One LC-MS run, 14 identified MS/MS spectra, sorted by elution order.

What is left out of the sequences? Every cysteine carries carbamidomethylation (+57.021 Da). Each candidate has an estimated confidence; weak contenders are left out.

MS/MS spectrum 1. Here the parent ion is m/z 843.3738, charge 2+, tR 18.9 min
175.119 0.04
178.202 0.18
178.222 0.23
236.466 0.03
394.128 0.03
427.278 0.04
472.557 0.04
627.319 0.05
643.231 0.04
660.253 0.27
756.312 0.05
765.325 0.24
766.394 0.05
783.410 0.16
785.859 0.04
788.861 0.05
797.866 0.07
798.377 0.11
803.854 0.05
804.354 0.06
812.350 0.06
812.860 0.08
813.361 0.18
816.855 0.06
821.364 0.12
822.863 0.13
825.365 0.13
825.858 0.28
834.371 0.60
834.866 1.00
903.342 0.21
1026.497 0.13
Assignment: NRCNDQDTRTSYR
Conf.: highly likely, 90%
Modifications: only the fixed ones
Backbone bonds with an ion: 3 of 12
Peak labels: 175.119 is y(1) | 643.231 is b(5)-NH3 | 660.253 is b(5) | 756.312 is b(12)^2 | 783.410 is y(6) | 834.371 is p-H2O^2 | 834.866 is p-NH3^2 | 903.342 is b(7) | 1026.497 is y(8)

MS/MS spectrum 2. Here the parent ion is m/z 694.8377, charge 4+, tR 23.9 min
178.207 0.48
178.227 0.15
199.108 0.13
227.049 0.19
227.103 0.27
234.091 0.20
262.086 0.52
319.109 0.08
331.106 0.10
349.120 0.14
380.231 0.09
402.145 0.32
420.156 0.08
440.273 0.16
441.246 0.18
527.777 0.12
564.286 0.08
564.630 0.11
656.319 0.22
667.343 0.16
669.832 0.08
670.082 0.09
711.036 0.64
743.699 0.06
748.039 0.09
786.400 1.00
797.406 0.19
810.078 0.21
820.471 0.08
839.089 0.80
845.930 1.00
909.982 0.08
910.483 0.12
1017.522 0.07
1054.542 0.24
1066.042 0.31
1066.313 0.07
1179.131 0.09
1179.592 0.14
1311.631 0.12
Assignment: TCSAPEPSQKPPGKPCPGPAYEHRK
Conf.: highly likely, 90%
Modifications: only the fixed ones
Backbone bonds with an ion: 11 of 24
Peak labels: 199.108 is int PE-CO | 227.103 is int PE | 234.091 is a(2) | 262.086 is b(2) | 319.109 is int CSA | 331.106 is b(3)-H2O | 349.120 is b(3) | 380.231 is int KPPG | 402.145 is b(4)-H2O | 420.156 is b(4) | 440.273 is y(3) | 441.246 is int PSQK | 527.777 is y(9)^2 | 564.286 is y(15)^3 | 656.319 is y(11)^2 | 667.343 is int PEPSQK | 711.036 is y(19)^3 | 786.400 is y(21)^3 | 797.406 is y(14)^2 | 810.078 is y(22)^3 | 839.089 is y(23)^3 | 845.930 is y(15)^2 | 909.982 is y(16)^2 | 910.483 is y(16)^2+i | 1017.522 is y(18)^2 | 1054.542 is y(9) | 1066.042 is y(19)^2 | 1311.631 is y(11)

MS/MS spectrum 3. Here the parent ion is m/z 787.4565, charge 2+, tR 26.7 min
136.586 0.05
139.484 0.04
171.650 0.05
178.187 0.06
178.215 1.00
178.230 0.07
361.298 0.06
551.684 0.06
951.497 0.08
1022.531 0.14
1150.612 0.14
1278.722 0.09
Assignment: VPVKKATVVYQGER
Conf.: highly likely, 90%
Modifications: none
Backbone bonds with an ion: 4 of 13
Peak labels: 951.497 is y(8) | 1022.531 is y(9) | 1150.612 is y(10) | 1278.722 is y(11)

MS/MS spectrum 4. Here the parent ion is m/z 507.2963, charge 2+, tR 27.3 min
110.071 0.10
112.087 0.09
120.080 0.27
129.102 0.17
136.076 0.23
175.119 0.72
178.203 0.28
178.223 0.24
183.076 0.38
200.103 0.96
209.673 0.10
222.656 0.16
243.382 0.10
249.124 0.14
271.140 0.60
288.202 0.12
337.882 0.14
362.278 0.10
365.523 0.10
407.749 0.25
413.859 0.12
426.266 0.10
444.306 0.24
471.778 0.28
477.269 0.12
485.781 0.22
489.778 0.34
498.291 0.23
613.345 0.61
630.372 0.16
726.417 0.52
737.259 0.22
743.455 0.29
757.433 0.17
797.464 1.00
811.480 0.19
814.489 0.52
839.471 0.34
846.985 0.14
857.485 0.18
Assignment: AQALGERLR
Conf.: almost certain, 99%
Modifications: none
Backbone bonds with an ion: 7 of 8
Peak labels: 112.087 is imm R-NH3 | 175.119 is y(1) | 183.076 is b(2)-NH3 | 200.103 is b(2) | 271.140 is b(3) | 288.202 is y(2) | 407.749 is y(7)^2 | 444.306 is y(3) | 471.778 is y(8)^2 | 498.291 is p-H2O^2 | 613.345 is y(5)-NH3 | 630.372 is y(5) | 726.417 is y(6)-NH3 | 743.455 is y(6) | 797.464 is y(7)-NH3 | 811.480 is a(8) | 814.489 is y(7) | 839.471 is b(8)

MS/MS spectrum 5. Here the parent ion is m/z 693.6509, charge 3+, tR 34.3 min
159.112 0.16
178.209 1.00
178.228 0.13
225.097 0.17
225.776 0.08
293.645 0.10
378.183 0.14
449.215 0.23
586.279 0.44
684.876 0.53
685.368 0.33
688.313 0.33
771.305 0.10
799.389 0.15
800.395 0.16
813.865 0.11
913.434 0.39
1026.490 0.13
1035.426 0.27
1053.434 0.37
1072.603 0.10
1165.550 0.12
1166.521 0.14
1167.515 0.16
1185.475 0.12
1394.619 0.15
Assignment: EAMERGDYTLNNVHACAK
Conf.: highly likely, 90%
Modifications: only the fixed ones
Backbone bonds with an ion: 7 of 17
Peak labels: 293.645 is y(5)^2 | 378.183 is y(3) | 449.215 is y(4) | 586.279 is y(5) | 771.305 is b(7)-H2O | 799.389 is y(7) | 800.395 is y(7)+i | 913.434 is y(8) | 1035.426 is b(9)-H2O | 1053.434 is b(9) | 1166.521 is b(10) | 1167.515 is b(10)+i | 1394.619 is b(12)

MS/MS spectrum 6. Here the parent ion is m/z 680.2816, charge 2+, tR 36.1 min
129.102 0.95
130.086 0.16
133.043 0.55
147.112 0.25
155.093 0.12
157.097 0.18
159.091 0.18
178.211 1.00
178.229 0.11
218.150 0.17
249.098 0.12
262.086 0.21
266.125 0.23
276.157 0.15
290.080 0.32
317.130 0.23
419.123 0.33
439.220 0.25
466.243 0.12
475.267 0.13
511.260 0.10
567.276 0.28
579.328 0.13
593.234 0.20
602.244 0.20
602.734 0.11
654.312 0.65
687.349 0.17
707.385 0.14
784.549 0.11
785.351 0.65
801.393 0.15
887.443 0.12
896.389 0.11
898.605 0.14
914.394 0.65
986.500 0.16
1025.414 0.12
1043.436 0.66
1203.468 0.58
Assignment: GVCEEMSGAYEK
Conf.: almost certain, 99%
Modifications: only the fixed ones
Backbone bonds with an ion: 9 of 11
Peak labels: 129.102 is a(2) | 130.086 is y(1)-NH3 | 133.043 is imm C(cam) | 147.112 is y(1) | 157.097 is b(2) | 262.086 is int CE-CO | 276.157 is y(2) | 290.080 is int CE | 317.130 is b(3) | 419.123 is int CEE | 439.220 is y(3) | 567.276 is y(5) | 593.234 is y(10)-H2O^2 | 654.312 is y(6) | 785.351 is y(7) | 896.389 is y(8)-H2O | 914.394 is y(8) | 1043.436 is y(9) | 1203.468 is y(10)
Probably co-isolated: HQTVLQNTEGKNPDAWAK/3 at m/z 679.68, with 218.150 is y(2) | 266.125 is b(2) | 466.243 is b(4) | 475.267 is y(4) | 579.328 is b(5) | 687.349 is y(6) | 707.385 is b(6) | 801.393 is y(7)

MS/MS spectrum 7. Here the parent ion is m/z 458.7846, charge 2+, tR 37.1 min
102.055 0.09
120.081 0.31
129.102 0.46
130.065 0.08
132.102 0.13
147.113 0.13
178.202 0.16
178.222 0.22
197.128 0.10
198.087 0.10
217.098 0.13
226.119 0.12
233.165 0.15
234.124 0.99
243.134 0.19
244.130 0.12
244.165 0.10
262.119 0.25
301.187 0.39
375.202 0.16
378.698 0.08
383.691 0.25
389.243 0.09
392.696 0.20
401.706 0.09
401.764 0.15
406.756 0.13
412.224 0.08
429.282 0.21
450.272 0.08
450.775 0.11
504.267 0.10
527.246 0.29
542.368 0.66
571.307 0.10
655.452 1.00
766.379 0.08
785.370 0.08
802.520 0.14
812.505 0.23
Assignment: NFIIKGPK
Conf.: almost certain, 99%
Modifications: none
Backbone bonds with an ion: 7 of 7
Peak labels: 120.081 is imm F | 129.102 is y(1)-H2O | 147.113 is y(1) | 234.124 is a(2) | 244.165 is y(2) | 262.119 is b(2) | 301.187 is y(3) | 375.202 is b(3) | 401.764 is y(7)^2 | 429.282 is y(4) | 450.272 is p-NH3^2 | 542.368 is y(5) | 655.452 is y(6) | 802.520 is y(7)

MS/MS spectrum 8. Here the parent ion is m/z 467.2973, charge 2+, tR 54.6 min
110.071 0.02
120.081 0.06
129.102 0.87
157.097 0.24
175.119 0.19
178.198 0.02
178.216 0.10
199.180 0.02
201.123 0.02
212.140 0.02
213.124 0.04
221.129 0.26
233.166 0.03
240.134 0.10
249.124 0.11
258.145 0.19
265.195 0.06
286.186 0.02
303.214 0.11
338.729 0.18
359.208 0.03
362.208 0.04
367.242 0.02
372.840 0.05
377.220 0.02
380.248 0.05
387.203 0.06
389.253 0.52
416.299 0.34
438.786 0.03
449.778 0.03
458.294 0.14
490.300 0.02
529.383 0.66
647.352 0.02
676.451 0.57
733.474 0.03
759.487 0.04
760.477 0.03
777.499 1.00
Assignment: GVTFLLKR
Conf.: almost certain, 99%
Modifications: none
Backbone bonds with an ion: 7 of 7
Peak labels: 120.081 is imm F | 129.102 is a(2) | 157.097 is b(2) | 175.119 is y(1) | 201.123 is int VT | 221.129 is int TF-CO | 240.134 is b(3)-H2O | 249.124 is int TF | 258.145 is b(3) | 265.195 is y(4)^2 | 286.186 is y(2)-NH3 | 303.214 is y(2) | 338.729 is y(5)^2 | 362.208 is int TFL | 387.203 is b(4)-H2O | 389.253 is y(6)^2 | 416.299 is y(3) | 438.786 is y(7)^2 | 458.294 is p-H2O^2 | 529.383 is y(4) | 676.451 is y(5) | 760.477 is y(6)-NH3 | 777.499 is y(6)

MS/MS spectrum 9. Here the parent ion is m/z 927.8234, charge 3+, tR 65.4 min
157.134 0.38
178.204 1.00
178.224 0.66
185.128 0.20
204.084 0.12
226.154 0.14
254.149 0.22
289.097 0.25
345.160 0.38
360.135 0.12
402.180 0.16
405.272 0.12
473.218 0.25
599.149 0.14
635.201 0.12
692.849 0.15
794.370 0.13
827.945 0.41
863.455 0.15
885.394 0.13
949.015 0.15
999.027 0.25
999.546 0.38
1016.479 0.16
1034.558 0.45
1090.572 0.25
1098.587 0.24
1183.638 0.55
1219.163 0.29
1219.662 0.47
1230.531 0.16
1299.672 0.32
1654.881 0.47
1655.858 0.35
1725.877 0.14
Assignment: ALCAGLQATVAAPKNAEENKAIQDVAK
Conf.: highly likely, 90%
Modifications: only the fixed ones
Backbone bonds with an ion: 9 of 26
Peak labels: 157.134 is a(2) | 185.128 is b(2) | 226.154 is int PK | 289.097 is int CAG | 345.160 is b(3) | 402.180 is int LCAG | 473.218 is b(5) | 827.945 is y(15)^2 | 863.455 is y(16)^2 | 999.027 is y(19)^2 | 1034.558 is y(20)^2 | 1098.587 is y(21)^2 | 1183.638 is y(23)^2 | 1219.163 is y(24)^2 | 1219.662 is y(24)^2+i | 1654.881 is y(15)

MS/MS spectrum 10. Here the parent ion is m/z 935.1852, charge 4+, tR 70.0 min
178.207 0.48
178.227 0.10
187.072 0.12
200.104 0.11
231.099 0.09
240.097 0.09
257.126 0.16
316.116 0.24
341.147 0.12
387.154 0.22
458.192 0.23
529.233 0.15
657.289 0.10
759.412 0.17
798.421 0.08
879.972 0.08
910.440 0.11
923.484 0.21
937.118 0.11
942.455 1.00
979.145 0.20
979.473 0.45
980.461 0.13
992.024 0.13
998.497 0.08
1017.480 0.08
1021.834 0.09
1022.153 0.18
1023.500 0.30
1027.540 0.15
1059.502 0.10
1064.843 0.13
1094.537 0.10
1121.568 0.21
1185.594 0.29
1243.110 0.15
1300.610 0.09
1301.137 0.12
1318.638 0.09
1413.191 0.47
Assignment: ADEAAAQQQPGADDQGMAHSFTRPENAALPLSESAR
Conf.: highly likely, 90%
Modifications: none
Backbone bonds with an ion: 16 of 35
Peak labels: 187.072 is b(2) | 200.104 is int AQ | 257.126 is int QQ | 316.116 is b(3) | 341.147 is int PEN | 387.154 is b(4) | 458.192 is b(5) | 529.233 is b(6) | 657.289 is b(7) | 759.412 is y(7) | 879.972 is y(16)^2 | 923.484 is y(17)^2 | 942.455 is y(27)^3 | 992.024 is y(18)^2 | 1027.540 is y(19)^2 | 1121.568 is y(21)^2 | 1185.594 is y(22)^2 | 1243.110 is y(23)^2 | 1300.610 is y(24)^2 | 1413.191 is y(27)^2

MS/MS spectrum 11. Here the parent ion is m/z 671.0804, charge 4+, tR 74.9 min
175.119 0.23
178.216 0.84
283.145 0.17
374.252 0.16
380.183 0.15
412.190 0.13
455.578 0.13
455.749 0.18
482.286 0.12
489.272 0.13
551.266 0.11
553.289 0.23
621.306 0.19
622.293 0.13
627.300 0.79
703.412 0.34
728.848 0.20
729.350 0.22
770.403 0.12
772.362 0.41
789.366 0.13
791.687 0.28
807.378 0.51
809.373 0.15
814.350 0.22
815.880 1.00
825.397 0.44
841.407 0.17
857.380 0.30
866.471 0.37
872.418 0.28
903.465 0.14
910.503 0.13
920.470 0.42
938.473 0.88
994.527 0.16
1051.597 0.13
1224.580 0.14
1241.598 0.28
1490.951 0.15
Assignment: GMTHPLSTLISSSQSCQYTLDAKR
Conf.: almost certain, 99%
Modifications: only the fixed ones
Backbone bonds with an ion: 12 of 23
Peak labels: 175.119 is y(1) | 374.252 is y(3) | 489.272 is y(4) | 621.306 is y(10)^2 | 703.412 is y(6) | 728.848 is y(12)^2 | 729.350 is y(12)^2+i | 772.362 is y(13)^2 | 807.378 is b(8)-H2O | 815.880 is y(14)^2 | 825.397 is b(8) | 866.471 is y(7) | 872.418 is y(15)^2 | 920.470 is b(9)-H2O | 938.473 is b(9) | 994.527 is y(8) | 1224.580 is y(10)-NH3 | 1241.598 is y(10)

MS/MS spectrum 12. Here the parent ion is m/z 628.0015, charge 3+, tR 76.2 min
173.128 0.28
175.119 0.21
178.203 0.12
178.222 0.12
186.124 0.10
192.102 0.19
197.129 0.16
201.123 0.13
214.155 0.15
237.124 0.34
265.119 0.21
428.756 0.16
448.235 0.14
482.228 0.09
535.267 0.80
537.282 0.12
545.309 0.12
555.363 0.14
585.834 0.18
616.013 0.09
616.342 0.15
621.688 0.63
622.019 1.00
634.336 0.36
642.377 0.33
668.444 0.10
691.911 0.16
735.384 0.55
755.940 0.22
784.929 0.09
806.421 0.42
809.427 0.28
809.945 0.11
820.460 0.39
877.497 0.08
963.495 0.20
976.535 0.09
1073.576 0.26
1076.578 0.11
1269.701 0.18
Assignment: YTYGKPVPGLATVSLCR
Conf.: almost certain, 99%
Modifications: only the fixed ones
Backbone bonds with an ion: 11 of 16
Peak labels: 173.128 is int TV-CO | 175.119 is y(1) | 186.124 is int GK | 197.129 is int PV | 201.123 is int TV | 237.124 is a(2) | 265.119 is b(2) | 448.235 is y(3) | 535.267 is y(4) | 634.336 is y(5) | 735.384 is y(6) | 806.421 is y(7) | 809.427 is b(7) | 963.495 is b(9) | 976.535 is y(9) | 1073.576 is y(10) | 1076.578 is b(10) | 1269.701 is y(12)

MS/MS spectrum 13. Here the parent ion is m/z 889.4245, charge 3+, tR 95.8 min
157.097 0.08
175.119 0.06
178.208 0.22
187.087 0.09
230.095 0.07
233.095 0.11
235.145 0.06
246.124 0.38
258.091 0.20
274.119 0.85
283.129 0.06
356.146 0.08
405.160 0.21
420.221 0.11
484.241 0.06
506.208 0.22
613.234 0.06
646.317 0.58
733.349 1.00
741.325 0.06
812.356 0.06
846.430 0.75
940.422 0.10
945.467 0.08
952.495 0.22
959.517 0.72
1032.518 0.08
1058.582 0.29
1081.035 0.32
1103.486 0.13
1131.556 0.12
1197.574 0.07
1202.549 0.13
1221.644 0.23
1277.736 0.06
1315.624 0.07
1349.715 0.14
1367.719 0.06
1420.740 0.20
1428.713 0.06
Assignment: SWMTPCPEEKAQYVLISPEASSR
Conf.: almost certain, 99%
Modifications: only the fixed ones
Backbone bonds with an ion: 15 of 22
Peak labels: 175.119 is y(1) | 230.095 is int PC-CO | 233.095 is int MT | 246.124 is a(2) | 258.091 is int PC | 274.119 is b(2) | 356.146 is int PEE | 405.160 is b(3) | 420.221 is y(4) | 484.241 is int PEEK | 506.208 is b(4) | 613.234 is int PCPEE | 646.317 is y(6) | 733.349 is y(7) | 741.325 is int PCPEEK | 846.430 is y(8) | 952.495 is y(17)^2 | 959.517 is y(9) | 1032.518 is y(18)^2 | 1058.582 is y(10) | 1081.035 is y(19)^2 | 1131.556 is y(20)^2 | 1221.644 is y(11) | 1349.715 is y(12) | 1420.740 is y(13)

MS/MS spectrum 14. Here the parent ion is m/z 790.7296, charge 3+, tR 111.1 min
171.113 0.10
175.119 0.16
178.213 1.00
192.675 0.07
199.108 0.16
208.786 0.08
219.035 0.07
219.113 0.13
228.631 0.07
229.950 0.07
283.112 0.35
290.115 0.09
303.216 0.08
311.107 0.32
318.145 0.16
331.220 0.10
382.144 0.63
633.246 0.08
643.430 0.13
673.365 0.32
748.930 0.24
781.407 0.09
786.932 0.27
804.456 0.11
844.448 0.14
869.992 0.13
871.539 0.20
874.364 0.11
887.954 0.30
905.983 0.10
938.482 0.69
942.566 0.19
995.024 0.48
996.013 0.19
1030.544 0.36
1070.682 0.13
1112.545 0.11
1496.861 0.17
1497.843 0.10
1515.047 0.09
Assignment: M[Oxidation]YALTSDVQPPLLSTFSGDRR
Conf.: highly likely, 90%
Modifications: oxidation on M1
Backbone bonds with an ion: 9 of 20
Peak labels: 175.119 is y(1) | 283.112 is a(2) | 311.107 is b(2) | 318.145 is b(3)-CH4SO | 331.220 is y(2) | 382.144 is b(3) | 673.365 is y(12)^2 | 786.932 is y(14)^2 | 844.448 is y(15)^2 | 887.954 is y(16)^2 | 938.482 is y(17)^2 | 995.024 is y(18)^2 | 1030.544 is y(19)^2

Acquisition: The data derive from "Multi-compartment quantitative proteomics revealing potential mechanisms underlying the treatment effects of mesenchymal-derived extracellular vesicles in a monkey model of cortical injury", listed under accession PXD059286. Organism(s): Macaca mulatta. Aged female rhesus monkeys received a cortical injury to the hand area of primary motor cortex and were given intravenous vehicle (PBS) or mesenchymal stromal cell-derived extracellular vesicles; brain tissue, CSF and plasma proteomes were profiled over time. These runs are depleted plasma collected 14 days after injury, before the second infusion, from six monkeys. Recorded for this sample: material: depleted plasma; health: cortical injury of primary motor cortex; time: 14 days after injury (before second infusion). The digestion used trypsin. Mass spectrometer: Orbitrap Fusion Lumos. Fragmentation method: HCD.